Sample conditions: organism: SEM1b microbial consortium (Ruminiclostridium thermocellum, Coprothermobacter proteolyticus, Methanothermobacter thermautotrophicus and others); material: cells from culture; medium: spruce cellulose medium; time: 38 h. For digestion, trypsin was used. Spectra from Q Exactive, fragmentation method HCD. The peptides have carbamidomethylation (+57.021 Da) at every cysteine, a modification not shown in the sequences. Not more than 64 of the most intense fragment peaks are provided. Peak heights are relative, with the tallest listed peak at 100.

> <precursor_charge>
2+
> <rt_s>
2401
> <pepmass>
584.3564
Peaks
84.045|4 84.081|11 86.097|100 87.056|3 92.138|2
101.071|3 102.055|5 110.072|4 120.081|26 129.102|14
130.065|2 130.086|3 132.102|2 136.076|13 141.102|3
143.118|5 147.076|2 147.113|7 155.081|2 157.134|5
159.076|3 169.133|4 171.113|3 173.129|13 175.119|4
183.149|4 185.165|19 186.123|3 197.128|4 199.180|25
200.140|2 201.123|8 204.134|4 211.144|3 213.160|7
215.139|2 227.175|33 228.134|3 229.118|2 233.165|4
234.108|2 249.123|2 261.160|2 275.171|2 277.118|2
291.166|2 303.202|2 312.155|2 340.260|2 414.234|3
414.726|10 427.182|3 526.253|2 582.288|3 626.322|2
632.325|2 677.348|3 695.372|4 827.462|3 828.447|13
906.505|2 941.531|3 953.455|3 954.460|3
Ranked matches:
#1 LLLPVDN(deam)VVGK | fairly confident, 95%
Modifications: deamidation on N7 | Error: +6.1 ppm | Intensity explained: 58% | Bond coverage: 6 of 10 | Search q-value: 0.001 | Organism: Acetivibrio thermocellus | Residues whose order the peaks leave open: P4-V5, D6-V8
Peaks accounted for: {"y1 +K": 147.11, "y2 +G": 204.13, "y3 +V": 303.20, "y6 +DN(deam)V": 632.33, "y8 +PV": 828.45, "y8++": 414.73, "y9 +L": 941.53, "b2 +LL": 227.18, "b3 +L": 340.26, "y1-H2O": 129.10, "y1-NH3": 130.09, "y2-H2O": 186.12, "a2": 199.18, "int. PV-CO": 169.13, "int. LP-CO": 183.15, "int. PV": 197.13, "int. LP": 211.14, "int. PVD": 312.16, "int. PVDN(deam)": 427.18, "int. PVDN(deam)V": 526.25, "immonium K-NH3": 84.08, "immonium L/I": 86.10}